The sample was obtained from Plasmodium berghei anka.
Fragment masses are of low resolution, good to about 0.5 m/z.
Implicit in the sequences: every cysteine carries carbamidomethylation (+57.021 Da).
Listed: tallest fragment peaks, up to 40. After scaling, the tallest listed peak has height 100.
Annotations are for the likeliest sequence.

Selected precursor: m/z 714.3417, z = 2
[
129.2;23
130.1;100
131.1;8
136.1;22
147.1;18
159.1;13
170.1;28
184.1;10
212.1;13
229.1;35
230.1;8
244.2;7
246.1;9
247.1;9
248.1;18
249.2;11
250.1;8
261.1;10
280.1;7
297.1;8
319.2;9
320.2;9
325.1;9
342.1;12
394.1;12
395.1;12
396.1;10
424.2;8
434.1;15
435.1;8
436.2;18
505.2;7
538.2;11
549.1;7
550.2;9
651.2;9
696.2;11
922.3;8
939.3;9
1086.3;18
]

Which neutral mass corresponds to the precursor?
1426.669 Da, where the mass equals 2 times (m/z − 1.00728).

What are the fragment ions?
130.1 is y(1)-NH3, 136.1 is Imm-Y, 147.1 is y(1), 212.1 is b(2)-NH3, 229.1 is b(2), 244.2 is y(2)-NH3, 261.1 is y(2), 325.1 is b(3)-NH3, 342.1 is b(3), 424.2 is y(3), 538.2 is y(4), 651.2 is y(5), 922.3 is y(7)-NH3, 939.3 is y(7), 1086.3 is y(8)

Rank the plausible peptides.
NNIFQCINYNK (very high, 99%)

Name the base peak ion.
Peak at m/z 130.1, assigned y(1)-NH3: the last residue (K), charge 1+ after loss of ammonia.